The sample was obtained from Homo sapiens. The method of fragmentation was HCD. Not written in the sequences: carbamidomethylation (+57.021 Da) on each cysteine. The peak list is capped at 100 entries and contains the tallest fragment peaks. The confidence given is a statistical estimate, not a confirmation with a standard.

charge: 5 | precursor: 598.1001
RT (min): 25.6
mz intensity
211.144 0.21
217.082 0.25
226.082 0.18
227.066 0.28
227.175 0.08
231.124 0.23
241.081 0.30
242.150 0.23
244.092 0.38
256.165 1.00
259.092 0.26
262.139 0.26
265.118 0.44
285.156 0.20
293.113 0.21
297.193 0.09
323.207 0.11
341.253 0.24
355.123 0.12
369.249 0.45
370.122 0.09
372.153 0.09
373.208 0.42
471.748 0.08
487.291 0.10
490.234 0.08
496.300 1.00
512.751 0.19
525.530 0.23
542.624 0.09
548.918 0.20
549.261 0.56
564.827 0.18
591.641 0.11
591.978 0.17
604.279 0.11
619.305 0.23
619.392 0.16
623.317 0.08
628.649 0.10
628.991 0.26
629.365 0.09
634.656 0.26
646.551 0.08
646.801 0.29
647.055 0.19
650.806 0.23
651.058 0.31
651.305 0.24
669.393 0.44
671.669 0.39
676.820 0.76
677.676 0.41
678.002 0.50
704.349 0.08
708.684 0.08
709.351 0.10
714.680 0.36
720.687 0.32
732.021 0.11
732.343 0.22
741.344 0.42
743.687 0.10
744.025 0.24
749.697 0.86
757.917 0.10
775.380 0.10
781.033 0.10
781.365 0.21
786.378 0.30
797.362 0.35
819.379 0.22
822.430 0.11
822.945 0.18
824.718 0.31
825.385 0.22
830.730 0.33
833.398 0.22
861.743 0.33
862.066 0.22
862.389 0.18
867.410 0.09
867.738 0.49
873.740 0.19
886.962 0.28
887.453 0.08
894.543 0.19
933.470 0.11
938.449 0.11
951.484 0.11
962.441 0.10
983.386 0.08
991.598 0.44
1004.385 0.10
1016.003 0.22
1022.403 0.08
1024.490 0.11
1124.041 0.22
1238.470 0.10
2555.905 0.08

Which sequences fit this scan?
1) AALIQDQSEEEEEEEKHPPKPAKPEK (prob. 99%)

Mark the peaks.
496.300 -> y9++, 256.165 -> b3, 749.697 -> y19+++, 369.249 -> b4, 669.393 -> y6, 991.598 -> y9, 373.208 -> y3, 677.676 -> y17+++, 830.730 -> y21+++, 720.687 -> y18+++, 886.962 -> y15++, 634.656 -> y16+++, 341.253 -> a4, 242.150 -> y4-H2O++, 1016.003 -> y17++, 1124.041 -> y19++, 894.543 -> y8, 564.827 -> y10++, 591.978 -> y15+++ isotope, 619.392 -> PPKPAK internal, 938.449 -> b9-H2O, 323.207 -> PPK internal, 951.484 -> y16++, 591.641 -> y15+++, 757.917 -> y13++, 487.291 -> y9-H2O++, 372.153 -> QDQ internal, 297.193 -> KPA internal

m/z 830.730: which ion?
m/z 830.730 = y21+++; the last 21 residues (DQSEEEEEEEKHPPKPAKPEK), charge 3+.